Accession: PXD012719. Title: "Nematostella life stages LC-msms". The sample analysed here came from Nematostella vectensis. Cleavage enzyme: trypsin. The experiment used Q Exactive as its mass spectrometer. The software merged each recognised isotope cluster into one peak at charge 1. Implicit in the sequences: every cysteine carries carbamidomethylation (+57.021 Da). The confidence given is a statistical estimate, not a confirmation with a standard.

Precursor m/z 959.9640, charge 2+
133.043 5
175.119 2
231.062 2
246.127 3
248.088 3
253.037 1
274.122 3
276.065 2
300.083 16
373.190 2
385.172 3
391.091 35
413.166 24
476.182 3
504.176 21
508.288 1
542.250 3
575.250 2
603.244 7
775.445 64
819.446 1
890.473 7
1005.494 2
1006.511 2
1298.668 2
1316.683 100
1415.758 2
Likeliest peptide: DDCLVPTLDDPGLGYIR, near certain
Mods: only the fixed ones
Monoisotopic mass: 1917.9142 Da
Intensity explained: 84%
Backbone bonds with an ion: 9 of 16
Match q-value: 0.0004
Observed mass: 1917.913 Da
Residues the ladder does not order: P6-L8, P11-L13, G14-I16
Fragment assignments: 1316.683 [y12]; 775.445 [y7]; 391.091 [b3]; 504.176 [b4]; 890.473 [y8]; 603.244 [b5]; 133.043 [immonium C(cam)]; 476.182 [a4]; 274.122 [internal CL]; 246.127 [internal CL-CO]; 542.250 [internal PTLDD]; 1005.494 [y9]; 175.119 [y1]; 373.190 [internal CLV]; 575.250 [a5]; 1415.758 [y13]; 231.062 [b2]; 276.065 [internal DC]; 1298.668 [y12-H2O]; 508.288 [y4]